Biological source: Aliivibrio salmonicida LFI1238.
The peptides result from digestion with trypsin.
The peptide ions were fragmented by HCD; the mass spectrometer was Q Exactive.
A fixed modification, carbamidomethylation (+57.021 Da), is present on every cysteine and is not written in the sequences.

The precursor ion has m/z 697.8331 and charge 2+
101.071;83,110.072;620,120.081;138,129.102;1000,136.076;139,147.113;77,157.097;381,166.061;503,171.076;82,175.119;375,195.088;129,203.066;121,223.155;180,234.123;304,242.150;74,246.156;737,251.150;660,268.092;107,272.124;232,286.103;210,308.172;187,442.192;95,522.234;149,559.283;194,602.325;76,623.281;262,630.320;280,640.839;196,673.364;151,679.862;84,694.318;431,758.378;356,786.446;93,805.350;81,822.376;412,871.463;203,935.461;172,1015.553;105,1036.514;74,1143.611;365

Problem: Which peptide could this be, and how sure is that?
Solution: GVDSTLQATAM[Oxidation]ER (confidence 0.99)

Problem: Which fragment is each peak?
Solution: {"immonium Q": 101.071, "a2": 129.102, "b2": 157.097, "y1": 175.119, "b3": 272.124, "b5-H2O": 442.192, "y4": 522.234, "y5-CH4SO": 559.283, "y5": 623.281, "y6-CH4SO": 630.320, "y6": 694.318, "y7-CH4SO": 758.378, "y7-NH3": 805.350, "y7": 822.376, "y8-CH4SO": 871.463, "y8": 935.461, "y9": 1036.514}

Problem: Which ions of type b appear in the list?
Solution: b2 and b3.

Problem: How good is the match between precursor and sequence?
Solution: The calculated m/z comes out at 697.8326, for an error of +0.6 ppm.

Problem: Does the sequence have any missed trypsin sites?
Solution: It has none.

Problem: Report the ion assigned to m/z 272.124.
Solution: The ion observed at m/z 272.124 is b3. It represents the first 3 residues (GVD), charge 1+.